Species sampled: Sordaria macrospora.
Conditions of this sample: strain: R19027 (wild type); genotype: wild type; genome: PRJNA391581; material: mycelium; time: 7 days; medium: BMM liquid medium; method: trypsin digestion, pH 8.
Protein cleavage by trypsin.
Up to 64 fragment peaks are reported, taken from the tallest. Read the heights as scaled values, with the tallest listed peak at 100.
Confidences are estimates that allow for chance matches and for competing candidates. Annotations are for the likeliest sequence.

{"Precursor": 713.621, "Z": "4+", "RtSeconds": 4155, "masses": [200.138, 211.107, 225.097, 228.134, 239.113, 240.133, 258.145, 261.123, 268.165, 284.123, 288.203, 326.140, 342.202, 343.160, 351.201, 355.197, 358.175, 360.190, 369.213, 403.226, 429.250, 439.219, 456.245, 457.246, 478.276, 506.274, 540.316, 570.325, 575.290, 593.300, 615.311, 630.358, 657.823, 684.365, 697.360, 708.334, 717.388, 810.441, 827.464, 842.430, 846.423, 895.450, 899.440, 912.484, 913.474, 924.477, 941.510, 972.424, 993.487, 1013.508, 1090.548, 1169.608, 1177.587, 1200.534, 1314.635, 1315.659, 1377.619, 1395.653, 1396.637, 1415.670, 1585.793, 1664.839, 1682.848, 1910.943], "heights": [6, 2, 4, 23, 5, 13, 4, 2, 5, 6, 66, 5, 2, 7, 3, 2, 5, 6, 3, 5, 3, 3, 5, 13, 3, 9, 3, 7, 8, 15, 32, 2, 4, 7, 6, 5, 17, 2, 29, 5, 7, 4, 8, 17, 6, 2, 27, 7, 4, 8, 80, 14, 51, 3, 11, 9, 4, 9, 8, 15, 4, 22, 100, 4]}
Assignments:
200.14 int(IN-CO)
225.10 int(HS)
228.13 int(IN)
239.11 int(TH)
240.13 b(2)-H2O
258.15 b(2)
261.12 int(PY)
268.17 int(PAV)
284.12 int(DPA)
288.20 y(2)
342.20 int(IDI)
343.16 int(NLD)
355.20 b(3)
358.18 int(PPY)
360.19 int(PYV)
369.21 int(PAVT)
403.23 y(3)
456.25 int(INLD)
457.25 int(PPYV)
506.27 int(PAVTH)
570.33 int(PPYVI)
593.30 int(PAVTHS)
615.31 b(5)
630.36 y(5)
657.82 y(11)++
684.37 int(PPYVIN)
697.36 b(6)-NH3
717.39 y(6)
810.44 b(7)-NH3
827.46 b(7)
846.42 y(7)
899.44 y(16)++
924.48 b(8)-NH3
941.51 b(8)
993.49 y(8)
1090.55 y(9)
1169.61 b(10)
1177.59 y(10)
1314.64 y(11)
1415.67 y(12)
1585.79 y(14)
1664.84 y(15)-H2O
1682.85 y(15)
1910.94 y(17)
Proposed peptides:
* KEPPYVINLDPAVTHSPFESNIDIR (almost certain)
Mods: none
Molecular formula: C129H199N33O40
Explained intensity: 85%
Cleavages seen: 18 of 24
From protein: GPN-loop GTPase (SMACR_01093, A0A8S8ZJH5)
Order not fixed by the main ion series: K1-E2, P4-Y5, V6-I7, A12-V13, N21-I22, I24-R25